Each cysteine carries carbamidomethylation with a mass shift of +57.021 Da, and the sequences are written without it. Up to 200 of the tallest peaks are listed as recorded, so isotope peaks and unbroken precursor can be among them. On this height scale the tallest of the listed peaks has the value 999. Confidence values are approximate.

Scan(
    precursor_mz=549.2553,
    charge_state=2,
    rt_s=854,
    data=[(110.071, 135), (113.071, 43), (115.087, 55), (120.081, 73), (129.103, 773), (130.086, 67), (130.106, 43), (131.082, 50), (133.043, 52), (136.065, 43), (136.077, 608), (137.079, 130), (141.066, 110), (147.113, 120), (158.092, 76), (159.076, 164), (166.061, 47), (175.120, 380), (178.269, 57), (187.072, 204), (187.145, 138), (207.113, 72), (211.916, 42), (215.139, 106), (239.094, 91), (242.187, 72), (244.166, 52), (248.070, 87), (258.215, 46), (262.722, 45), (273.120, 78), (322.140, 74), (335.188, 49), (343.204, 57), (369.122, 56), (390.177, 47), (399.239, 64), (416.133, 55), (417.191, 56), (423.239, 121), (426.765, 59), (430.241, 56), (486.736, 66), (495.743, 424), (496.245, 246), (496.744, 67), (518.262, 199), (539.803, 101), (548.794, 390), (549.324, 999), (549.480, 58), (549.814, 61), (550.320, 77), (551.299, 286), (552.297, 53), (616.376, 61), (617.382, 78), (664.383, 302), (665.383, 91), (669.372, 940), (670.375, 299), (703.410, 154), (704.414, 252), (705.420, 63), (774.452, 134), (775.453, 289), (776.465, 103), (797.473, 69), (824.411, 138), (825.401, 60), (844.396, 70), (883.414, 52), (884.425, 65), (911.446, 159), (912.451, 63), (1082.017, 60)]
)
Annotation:
m/z 120.081: immonium F
m/z 133.043: immonium C(cam)
m/z 158.092: y1-NH3
m/z 159.076: a2
m/z 175.120: y1
m/z 187.072: b2
m/z 416.133: b4-H2O
m/z 423.239: y3
m/z 551.299: y4
m/z 664.383: y5
m/z 665.383: y5 isotope
m/z 824.411: y6
m/z 911.446: y7
m/z 912.451: y7 isotope
Putative IDs:
1. ADSCIQFTR	99%
Modifications: only the fixed ones
Mass error: -1.0 ppm
Intensity explained: 19%
From protein: B-cell lymphoma 6 protein (BCL6, P41182)
Organism: Homo sapiens
Observed mass: 1096.496 Da
Cleavage: one end was not made by the enzyme
Order taken from the database: A1-D2, F7-T8

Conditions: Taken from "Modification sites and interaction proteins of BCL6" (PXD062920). Sample organism: Homo sapiens. Recorded for this sample: material: BCL6 immunocomplex gel band; extract: BCL6 immunoprecipitation, in-gel trypsin digest; treatment: bait: BCL6. The peptides come from proteins digested with trypsin. Instrument: Orbitrap Fusion Lumos (fragmentation by HCD).